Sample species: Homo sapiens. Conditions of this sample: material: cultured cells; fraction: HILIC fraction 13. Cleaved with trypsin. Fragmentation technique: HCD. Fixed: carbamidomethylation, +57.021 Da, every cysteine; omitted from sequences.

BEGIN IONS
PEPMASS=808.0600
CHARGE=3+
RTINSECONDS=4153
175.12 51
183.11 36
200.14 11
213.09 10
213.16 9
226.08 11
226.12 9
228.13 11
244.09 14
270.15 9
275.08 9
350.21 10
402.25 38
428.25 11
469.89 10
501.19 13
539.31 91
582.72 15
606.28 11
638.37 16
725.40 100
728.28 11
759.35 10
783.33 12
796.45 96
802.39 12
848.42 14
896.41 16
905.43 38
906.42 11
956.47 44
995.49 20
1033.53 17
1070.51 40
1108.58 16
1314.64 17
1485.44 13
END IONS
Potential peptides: {"FGPDTQHLVLNENCASVHNLR at M+1": "60%", "FGPDTQHLVLN(+0.98)ENCASVHNLR": "25%"}
Source protein: Zinc phosphodiesterase ELAC protein 2 (ELAC2, Q9BQ52)
Precursor neutral mass: 2421.158 Da (M+1 peak)
Labelled peaks for the first candidate: 175.12 y1; 402.25 y3; 539.31 y4; 270.15 y4(2+); 638.37 y5; 725.40 y6; 796.45 y7; 956.47 y8; 1070.51 y9; 783.33 b7; 896.41 b8; 995.49 b9; 1108.58 b10; 200.14 LN-CO internal; 213.09 PD internal; 213.16 LV internal; 226.08 NE-H2O internal; 228.13 LN internal; 244.09 NE internal; 275.08 NC internal; 350.21 HLV internal